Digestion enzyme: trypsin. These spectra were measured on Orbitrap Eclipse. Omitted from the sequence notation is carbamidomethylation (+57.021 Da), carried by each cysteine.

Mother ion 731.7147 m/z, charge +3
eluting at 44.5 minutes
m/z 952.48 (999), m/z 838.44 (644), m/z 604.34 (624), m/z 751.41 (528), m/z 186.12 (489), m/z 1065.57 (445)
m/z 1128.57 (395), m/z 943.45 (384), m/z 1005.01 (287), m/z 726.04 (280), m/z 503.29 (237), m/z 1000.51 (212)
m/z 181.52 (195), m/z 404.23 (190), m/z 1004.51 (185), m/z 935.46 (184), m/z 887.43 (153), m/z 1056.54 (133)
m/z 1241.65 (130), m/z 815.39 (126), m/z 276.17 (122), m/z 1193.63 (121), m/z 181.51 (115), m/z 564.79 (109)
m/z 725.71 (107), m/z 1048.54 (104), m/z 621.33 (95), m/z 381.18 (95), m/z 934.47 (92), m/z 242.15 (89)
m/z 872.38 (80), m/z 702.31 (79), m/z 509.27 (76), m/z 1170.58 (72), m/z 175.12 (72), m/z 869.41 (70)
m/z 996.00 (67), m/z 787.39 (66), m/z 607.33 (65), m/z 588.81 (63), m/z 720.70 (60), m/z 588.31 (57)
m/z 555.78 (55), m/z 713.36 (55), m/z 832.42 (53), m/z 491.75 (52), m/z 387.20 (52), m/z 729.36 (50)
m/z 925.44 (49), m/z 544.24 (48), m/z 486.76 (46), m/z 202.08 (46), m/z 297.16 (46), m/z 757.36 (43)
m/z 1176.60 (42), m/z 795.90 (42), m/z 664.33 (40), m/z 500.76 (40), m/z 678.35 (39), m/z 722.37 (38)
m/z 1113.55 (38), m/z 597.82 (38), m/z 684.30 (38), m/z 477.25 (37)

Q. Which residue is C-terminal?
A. R, that is, arginine.

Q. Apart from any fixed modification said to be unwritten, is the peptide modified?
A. No, none to report.

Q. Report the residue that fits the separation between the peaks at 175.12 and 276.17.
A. That is a gap of 101.05, so it matches threonine (T) (residue mass 101.05).

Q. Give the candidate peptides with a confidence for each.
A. {"GKPPGEYGTLQINSFTVQTR": "99%"}

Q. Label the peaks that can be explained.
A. 175.12: y1, 186.12: b2, 202.08: internal-NS, 242.15: internal-LQ, 276.17: y2, 381.18: internal-PPGE, 387.20: y3-17, 404.23: y3, 491.75: b10-18^2, 500.76: b10^2, 503.29: y4, 544.24: internal-PPGEY, 555.78: b11-18^2, 564.79: b11^2, 588.31: y10-18^2, 588.81: y10-18^2 13C, 604.34: y5, 621.33: b12^2, 678.35: b13^2, 713.36: b14-17^2, 725.71: parent-18^3, 726.04: parent-17^3, 729.36: b7, 751.41: y6, 838.44: y7, 869.41: b9-18, 887.43: b9, 934.47: y8-18, 935.46: y8-17, 952.48: y8, 996.00: y18-17^2, 1000.51: b10, 1004.51: y18^2, 1005.01: y18^2 13C, 1048.54: y9-17, 1065.57: y9, 1128.57: b11, 1176.60: y10-17, 1193.63: y10, 1241.65: b12

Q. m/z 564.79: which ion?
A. What appears at m/z 564.79 is b11^2, namely the first 11 residues (GKPPGEYGTLQ), charge 2+.

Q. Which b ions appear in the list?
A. b2, b7, b9, b10, b11, b12 and b13.

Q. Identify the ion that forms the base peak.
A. The ion at m/z 952.48 is y8, corresponding to the last 8 residues (NSFTVQTR), charge 1+.

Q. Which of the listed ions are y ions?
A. y1, y2, y3, y4, y5, y6, y7, y8, y9, y10 and y18.